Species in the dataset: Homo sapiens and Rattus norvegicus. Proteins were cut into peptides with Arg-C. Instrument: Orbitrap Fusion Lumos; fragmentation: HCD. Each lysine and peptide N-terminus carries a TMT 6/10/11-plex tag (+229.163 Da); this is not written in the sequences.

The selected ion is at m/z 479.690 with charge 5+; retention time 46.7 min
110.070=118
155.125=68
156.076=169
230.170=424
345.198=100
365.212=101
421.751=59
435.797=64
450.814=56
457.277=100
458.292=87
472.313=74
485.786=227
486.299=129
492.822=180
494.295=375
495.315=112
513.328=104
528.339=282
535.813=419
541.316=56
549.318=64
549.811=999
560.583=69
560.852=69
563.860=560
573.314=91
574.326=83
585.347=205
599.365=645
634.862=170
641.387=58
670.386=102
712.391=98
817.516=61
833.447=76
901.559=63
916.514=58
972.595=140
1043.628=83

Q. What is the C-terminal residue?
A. Histidine (H).

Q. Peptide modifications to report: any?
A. No modification to report.

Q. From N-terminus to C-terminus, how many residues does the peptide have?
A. 16 amino acid residues.

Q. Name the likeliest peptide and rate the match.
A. DLDRIAGQVAAANKKH
Confidence: 99%

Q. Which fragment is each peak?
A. y1 at 156.076, y2 at 513.328, y3^2+ at 435.797, y4^2+ at 492.822, y5^2+ at 528.339, y6^2+ at 563.860, b1 at 345.198, b3 at 573.314, b4^2+ at 365.212, b5^2+ at 421.751, b6^2+ at 457.277, b7^2+ at 485.786, b8^2+ at 549.811, b10^2+ at 634.862, b11^2+ at 670.386, b4-17 at 712.391, precursor^4+ at 599.365, imm H at 110.070, intact tag at 230.170

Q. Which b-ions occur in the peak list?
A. b1, b3, b4, b5, b6, b7, b8, b10 and b11.

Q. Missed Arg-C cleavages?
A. n = 1; after R4.

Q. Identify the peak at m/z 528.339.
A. You are looking at y5^2+ at m/z 528.339, which corresponds to the last 5 residues (ANKKH), charge 2+.

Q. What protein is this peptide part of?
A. Small ribosomal subunit protein eS19 (RPS19, P39019, Homo sapiens), residues 130 to 145; the same sequence is also encoded elsewhere (other genes: 7).